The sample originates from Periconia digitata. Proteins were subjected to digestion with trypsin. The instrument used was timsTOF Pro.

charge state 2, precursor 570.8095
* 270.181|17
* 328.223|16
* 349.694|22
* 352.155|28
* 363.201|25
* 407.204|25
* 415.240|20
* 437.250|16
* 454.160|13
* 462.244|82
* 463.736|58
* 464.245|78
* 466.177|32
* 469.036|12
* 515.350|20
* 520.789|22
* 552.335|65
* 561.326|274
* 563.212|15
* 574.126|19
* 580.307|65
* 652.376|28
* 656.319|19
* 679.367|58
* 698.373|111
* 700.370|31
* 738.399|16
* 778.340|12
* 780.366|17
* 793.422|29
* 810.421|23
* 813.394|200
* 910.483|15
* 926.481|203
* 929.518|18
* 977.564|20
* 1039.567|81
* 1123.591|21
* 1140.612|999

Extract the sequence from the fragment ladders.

At charge 2+, a precursor m/z of 570.8095 gives a neutral mass of 1139.604 Da.

y series, read from the C-terminus, beginning at water plus a proton (19.018):
y? 462.244: +443.226 = residues not identified by this step
y? 561.326: +99.082 = V
y? 698.373: +137.047 = H
y? 813.394: +115.021 = D
y? 926.481: +113.087 = L/I
y? 1039.567: +113.086 = L/I
Delta (MH+ - last y): 101.04 = T

Reading the b ions from the N-terminus, with a proton (1.007) as the start:
b? 328.223: +327.216 = residues not identified by this step
b? 580.307: +252.084 = a gap consistent with D + H
b? 679.367: +99.060 = V
b? 810.421: +131.054 = M
End of the b ladder to MH+ - H2O: 312.18 = residues not identified by this step

These singly charged ions give only part of the sequence: TLLDHVM<gap 312.18>. I and L are not distinguished.

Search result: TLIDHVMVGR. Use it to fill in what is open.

VGR weighs 312.191, for the gap of 312.18.
Total: 1139.612 Da calculated, 1139.604 Da from the precursor.

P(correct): 99%
Assigned peaks: y4 (462.244); y5 (561.326); y6 (698.373); y6++ (349.694); y7 (813.394); y7++ (407.204); y8 (926.481); y9 (1039.567); b3 (328.223); b5 (580.307); b6 (679.367); b7 (810.421); parent (1140.612)